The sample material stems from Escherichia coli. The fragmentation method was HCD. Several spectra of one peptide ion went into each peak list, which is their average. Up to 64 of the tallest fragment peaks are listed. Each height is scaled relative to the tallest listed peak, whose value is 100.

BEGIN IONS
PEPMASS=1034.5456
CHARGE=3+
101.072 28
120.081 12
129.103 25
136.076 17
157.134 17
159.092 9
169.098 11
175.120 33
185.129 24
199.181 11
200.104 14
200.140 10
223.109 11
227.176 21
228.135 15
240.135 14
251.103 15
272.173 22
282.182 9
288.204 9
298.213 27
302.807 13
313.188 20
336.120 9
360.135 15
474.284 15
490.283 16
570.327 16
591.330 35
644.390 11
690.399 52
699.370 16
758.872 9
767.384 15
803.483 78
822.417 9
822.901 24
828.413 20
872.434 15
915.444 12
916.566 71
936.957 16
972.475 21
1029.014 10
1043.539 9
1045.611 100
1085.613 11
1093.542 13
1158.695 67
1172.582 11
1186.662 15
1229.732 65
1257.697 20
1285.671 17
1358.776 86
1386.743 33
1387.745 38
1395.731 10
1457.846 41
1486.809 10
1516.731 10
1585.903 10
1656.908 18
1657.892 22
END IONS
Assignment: LAQKEEESKELC[Carbamidomethyl]AQVEALEIIVTAMLR [99%]
Molecular formula: C133H229N35O45S2; Matched intensity: 71%; Backbone bonds with an ion: 22 of 26; Species: Escherichia coli
Fragment annotation: y1 = 175.120, y2 = 288.204, y4 = 490.283, y5 = 591.330, y6 = 690.399, y7 = 803.483, y8 = 916.566, y9 = 1045.611, y10 = 1158.695, y11 = 1229.732, y12 = 1358.776, y13 = 1457.846, y14 = 1585.903, b2 = 185.129, b3 = 313.188, b5 = 570.327, b6 = 699.370, b7 = 828.413, b8 = 915.444, b9 = 1043.539, b10 = 1172.582, b11 = 1285.671, b13 = 1516.731, b13++ = 758.872, b14++ = 822.901, b15++ = 872.434, b16++ = 936.957, b17++ = 972.475, b18++ = 1029.014, b19++ = 1093.542, a2 = 157.134, internal-II-CO = 199.181, internal-AQ = 200.104, internal-QV-CO = 200.140, internal-II = 227.176, internal-QV = 228.135, internal-C[Carbamidomethyl]AQ = 360.135, imm. Q = 101.072